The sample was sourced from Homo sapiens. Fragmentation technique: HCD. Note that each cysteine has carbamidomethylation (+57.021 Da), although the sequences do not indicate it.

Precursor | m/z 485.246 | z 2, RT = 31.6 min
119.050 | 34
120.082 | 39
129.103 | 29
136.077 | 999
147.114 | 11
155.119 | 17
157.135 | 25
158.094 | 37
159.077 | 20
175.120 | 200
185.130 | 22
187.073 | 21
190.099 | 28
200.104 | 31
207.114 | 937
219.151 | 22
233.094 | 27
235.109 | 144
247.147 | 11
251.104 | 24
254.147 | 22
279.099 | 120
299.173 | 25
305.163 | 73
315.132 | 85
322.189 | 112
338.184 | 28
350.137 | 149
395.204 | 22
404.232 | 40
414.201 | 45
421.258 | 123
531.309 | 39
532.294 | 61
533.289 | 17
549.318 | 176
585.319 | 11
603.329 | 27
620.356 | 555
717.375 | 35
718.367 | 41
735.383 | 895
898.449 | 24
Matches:
* AYDAQVFR (99%)
Molecular formula: C44H64N12O13 | Calculated monoisotopic mass: 968.4716 Da | Backbone bonds with an ion: 7 of 7 | Species: Homo sapiens | Precursor neutral mass: 968.477 Da
What each peak is: 175.120 [y1]; 322.189 [y2]; 421.258 [y3]; 549.318 [y4]; 620.356 [y5]; 735.383 [y6]; 898.449 [y7]; 235.109 [b2]; 350.137 [b3]; 158.094 [y1-17]; 305.163 [y2-17]; 404.232 [y3-17]; 531.309 [y4-18]; 532.294 [y4-17]; 603.329 [y5-17]; 717.375 [y6-18]; 207.114 [a2]; 159.077 [int DA-28]; 187.073 [int DA]; 200.104 [int AQ]; 219.151 [int VF-28]; 247.147 [int VF]; 251.104 [int YD-28]; 279.099 [int YD]; 299.173 [int AQV]; 315.132 [int DAQ]; 414.201 [int DAQV]; 120.082 [imm F]; 136.077 [imm Y]